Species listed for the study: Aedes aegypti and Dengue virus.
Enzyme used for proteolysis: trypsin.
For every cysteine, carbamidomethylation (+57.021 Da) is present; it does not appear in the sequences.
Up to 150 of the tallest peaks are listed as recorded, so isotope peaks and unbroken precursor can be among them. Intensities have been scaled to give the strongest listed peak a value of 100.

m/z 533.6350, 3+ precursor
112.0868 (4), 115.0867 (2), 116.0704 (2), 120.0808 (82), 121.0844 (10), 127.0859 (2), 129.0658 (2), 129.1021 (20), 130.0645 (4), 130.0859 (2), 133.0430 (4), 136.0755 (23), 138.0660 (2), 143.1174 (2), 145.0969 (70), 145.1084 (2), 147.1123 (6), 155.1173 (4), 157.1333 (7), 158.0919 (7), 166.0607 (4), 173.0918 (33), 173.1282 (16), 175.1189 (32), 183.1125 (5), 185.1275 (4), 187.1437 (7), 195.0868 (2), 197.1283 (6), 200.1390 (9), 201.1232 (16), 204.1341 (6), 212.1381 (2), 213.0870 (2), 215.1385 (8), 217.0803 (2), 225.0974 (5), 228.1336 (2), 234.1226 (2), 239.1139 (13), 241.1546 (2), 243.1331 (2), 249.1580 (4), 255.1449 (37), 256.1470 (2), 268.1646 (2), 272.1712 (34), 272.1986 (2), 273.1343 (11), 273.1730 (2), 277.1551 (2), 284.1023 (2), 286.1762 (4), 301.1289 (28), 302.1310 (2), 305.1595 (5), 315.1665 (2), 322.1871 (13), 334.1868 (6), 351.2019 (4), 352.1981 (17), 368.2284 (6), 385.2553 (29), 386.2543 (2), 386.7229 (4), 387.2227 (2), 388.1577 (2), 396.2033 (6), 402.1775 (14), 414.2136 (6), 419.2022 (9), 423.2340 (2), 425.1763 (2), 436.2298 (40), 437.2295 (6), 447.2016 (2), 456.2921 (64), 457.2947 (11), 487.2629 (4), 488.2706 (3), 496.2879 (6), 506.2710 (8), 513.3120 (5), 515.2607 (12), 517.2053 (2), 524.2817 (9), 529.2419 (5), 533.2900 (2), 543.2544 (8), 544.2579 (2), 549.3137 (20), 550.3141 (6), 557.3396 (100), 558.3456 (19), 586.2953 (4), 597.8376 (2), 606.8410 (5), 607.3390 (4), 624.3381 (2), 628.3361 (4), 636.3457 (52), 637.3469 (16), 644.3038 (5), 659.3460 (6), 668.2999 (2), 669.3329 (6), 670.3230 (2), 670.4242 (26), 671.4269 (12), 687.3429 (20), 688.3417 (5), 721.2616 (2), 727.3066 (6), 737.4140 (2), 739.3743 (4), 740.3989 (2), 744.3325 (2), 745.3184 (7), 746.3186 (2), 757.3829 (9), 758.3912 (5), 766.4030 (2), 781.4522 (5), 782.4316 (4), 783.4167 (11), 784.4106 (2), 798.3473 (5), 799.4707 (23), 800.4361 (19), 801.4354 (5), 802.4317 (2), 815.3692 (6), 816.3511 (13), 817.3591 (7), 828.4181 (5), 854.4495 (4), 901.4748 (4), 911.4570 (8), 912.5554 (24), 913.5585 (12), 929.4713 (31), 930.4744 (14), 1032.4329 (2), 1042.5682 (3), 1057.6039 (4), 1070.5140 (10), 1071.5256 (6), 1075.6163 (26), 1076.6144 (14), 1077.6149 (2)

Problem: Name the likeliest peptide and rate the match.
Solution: TALTHYLEITALPR
Confidence: secure, 99%

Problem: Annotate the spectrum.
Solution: imm R-NH3 at 112.0868 | imm Y at 136.0755 | a2 at 145.0969 | int. AL-CO at 157.1333 | y1-NH3 at 158.0919 | b2 at 173.0918 | y1 at 175.1189 | int. AL at 185.1275 | int. LT-CO at 187.1437 | int. LT-H2O at 197.1283 | int. LT at 215.1385 | int. TH at 239.1139 | int. LE at 243.1331 | int. YL-CO at 249.1580 | y2-NH3 at 255.1449 | y2-NH3 13C at 256.1470 | b3-H2O at 268.1646 | y2 at 272.1712 | int. HY-CO at 273.1343 | y2 13C at 273.1730 | int. YL at 277.1551 | b3 at 286.1762 | int. HY at 301.1289 | int. HY 13C at 302.1310 | int. LTH-H2O at 334.1868 | int. LTH at 352.1981 | y3-NH3 at 368.2284 | y3 at 385.2553 | int. THY at 402.1775 | int. HYL at 414.2136 | int. ALTH at 423.2340 | y4 at 456.2921 | y4 13C at 457.2947 | a5 at 496.2879 | b5-H2O at 506.2710 | int. LTHY at 515.2607 | b5 at 524.2817 | int. HYLE at 543.2544 | int. HYLE 13C at 544.2579 | y5 at 557.3396 | y5 13C at 558.3456 | y10-H2O++ at 597.8376 | y10++ at 606.8410 | y10++ 13C at 607.3390 | a6 at 659.3460 | b6-H2O at 669.3329 | y6 at 670.4242 | y6 13C at 671.4269 | b6 at 687.3429 | b6 13C at 688.3417 | y7-H2O at 781.4522 | y7 at 799.4707 | b7 at 800.4361 | b7 13C at 801.4354 | b7 13C2 at 802.4317 | a8 at 901.4748 | b8-H2O at 911.4570 | y8 at 912.5554 | y8 13C at 913.5585 | b8 at 929.4713 | b8 13C at 930.4744 | y9-H2O at 1057.6039 | y9 at 1075.6163 | y9 13C at 1076.6144 | y9 13C2 at 1077.6149

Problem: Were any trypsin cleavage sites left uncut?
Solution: Missed sites: 0.

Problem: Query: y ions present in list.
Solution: y1, y2, y3, y4, y5, y6, y7, y8, y9 and y10.

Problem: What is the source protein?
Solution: NADPH--cytochrome P450 reductase (AaeL_AAEL003349, Q17FM7, Aedes aegypti), residues 372 to 385 (other genes whose proteins hold it: 2).